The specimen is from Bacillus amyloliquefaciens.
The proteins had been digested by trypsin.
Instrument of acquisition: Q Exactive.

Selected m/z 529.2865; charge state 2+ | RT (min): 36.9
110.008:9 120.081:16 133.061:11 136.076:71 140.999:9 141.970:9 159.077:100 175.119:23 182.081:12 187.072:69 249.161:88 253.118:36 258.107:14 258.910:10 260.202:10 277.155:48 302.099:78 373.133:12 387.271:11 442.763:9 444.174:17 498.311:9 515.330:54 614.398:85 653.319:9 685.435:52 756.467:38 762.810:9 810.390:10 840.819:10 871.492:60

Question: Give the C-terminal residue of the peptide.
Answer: That is arginine (R).

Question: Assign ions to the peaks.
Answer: 159.077 a2, 614.398 y5, 302.099 b3, 187.072 b2, 871.492 y8, 515.330 y4, 685.435 y6, 756.467 y7, 175.119 y1, 444.174 b5, 258.107 internal ADA, 373.133 b4, 387.271 y3

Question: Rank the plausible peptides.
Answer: DADAAVQIVR [0.99]

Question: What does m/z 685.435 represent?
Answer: m/z 685.435, ion y6, the last 6 residues (AVQIVR), charge 1+.

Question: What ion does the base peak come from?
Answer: The peak at m/z 159.077 is the ion a2, which here means the first 2 residues (DA), charge 1+, minus CO.